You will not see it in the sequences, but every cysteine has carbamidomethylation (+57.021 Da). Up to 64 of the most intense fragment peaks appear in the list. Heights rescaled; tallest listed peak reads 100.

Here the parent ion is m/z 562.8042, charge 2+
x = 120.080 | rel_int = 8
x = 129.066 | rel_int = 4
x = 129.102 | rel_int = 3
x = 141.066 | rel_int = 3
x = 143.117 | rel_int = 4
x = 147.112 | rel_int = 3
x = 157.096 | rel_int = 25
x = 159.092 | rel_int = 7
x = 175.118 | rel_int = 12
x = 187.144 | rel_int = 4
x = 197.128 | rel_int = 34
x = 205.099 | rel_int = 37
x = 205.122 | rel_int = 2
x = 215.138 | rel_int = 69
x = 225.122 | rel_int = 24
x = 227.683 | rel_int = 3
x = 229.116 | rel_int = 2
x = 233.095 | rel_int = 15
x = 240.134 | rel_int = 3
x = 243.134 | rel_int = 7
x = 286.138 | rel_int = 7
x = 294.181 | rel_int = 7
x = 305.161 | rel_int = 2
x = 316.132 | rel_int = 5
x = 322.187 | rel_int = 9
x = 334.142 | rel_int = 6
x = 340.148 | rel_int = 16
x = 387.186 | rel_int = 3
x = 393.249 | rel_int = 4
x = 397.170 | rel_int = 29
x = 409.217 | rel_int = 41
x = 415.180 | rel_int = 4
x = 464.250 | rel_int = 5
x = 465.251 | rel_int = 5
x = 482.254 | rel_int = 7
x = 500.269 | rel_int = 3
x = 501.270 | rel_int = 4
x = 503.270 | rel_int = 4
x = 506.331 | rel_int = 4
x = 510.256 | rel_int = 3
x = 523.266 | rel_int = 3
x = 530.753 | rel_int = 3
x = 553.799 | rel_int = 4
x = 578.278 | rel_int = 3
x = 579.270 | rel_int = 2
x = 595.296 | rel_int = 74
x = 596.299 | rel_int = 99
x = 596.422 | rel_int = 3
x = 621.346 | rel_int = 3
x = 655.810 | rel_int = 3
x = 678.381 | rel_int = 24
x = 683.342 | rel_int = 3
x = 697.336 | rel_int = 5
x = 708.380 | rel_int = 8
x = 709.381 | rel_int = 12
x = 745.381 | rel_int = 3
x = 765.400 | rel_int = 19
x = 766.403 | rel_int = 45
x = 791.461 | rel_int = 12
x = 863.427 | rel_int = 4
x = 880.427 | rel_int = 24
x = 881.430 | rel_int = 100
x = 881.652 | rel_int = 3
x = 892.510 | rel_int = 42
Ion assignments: 147.112 y1 +K | 294.181 y2 +F | 393.249 y3 +V | 506.331 y4 +I | 678.381 y6 +GD | 791.461 y7 +L | 892.510 y8 +T | 233.095 b2 +TM | 334.142 b3 +T | 129.102 y1-H2O | 503.270 y9-H2O 2+ | 316.132 b3-H2O | 205.099 a2 | 553.799 parent-H2O 2+ | 120.080 imm(F)
Candidate peptides:
  TMTLGDIVFK	very strong, 99%
Mods: none
Explained intensity: 19%
Backbone bonds with an ion: 7 of 9
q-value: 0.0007
Neutral mass: 1123.594 Da
Order taken from the database: T1-M2, G5-D6

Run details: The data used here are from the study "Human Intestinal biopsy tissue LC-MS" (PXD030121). Sampled organism(s): Homo sapiens. Sample conditions: material: colon biopsy tissue; clinical group: severe ulcerative colitis; treatment: none (no infliximab history). The peptides result from digestion with trypsin. Precursors were fragmented using HCD; instrument: Orbitrap Exploris 480.